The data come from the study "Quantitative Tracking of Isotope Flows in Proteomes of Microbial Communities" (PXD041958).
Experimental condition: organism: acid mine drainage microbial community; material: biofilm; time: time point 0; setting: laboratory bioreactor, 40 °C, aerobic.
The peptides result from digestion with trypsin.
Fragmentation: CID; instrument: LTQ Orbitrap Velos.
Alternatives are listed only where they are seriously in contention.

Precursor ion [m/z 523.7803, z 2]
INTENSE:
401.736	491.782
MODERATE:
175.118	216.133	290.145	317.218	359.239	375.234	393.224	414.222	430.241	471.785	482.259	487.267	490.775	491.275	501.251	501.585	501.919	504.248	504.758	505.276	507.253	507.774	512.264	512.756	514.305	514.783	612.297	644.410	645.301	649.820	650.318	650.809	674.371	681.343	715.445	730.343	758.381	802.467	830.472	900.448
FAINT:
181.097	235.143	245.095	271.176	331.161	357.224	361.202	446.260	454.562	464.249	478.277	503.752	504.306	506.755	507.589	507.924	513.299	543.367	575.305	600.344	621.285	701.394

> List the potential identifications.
{"M(+15.99)PKVQ(+0.98)EAVK": "confident"}

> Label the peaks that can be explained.
317.218 [y3+], 446.260 [y4+], 575.305 [y5+], 674.371 [y6+], 802.467 [y7+], 401.736 [y7++], 245.095 [b2+], 730.343 [b6+], 900.448 [b8+], 393.224 [y7-NH3++], 181.097 [b2-CH4SO+], 491.782 [parent-CH4SO++]

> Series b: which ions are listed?
b2, b6 and b8.

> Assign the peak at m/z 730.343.
m/z 730.343 is identified as b6+, representing the first 6 residues (MPKVQE), charge 1+.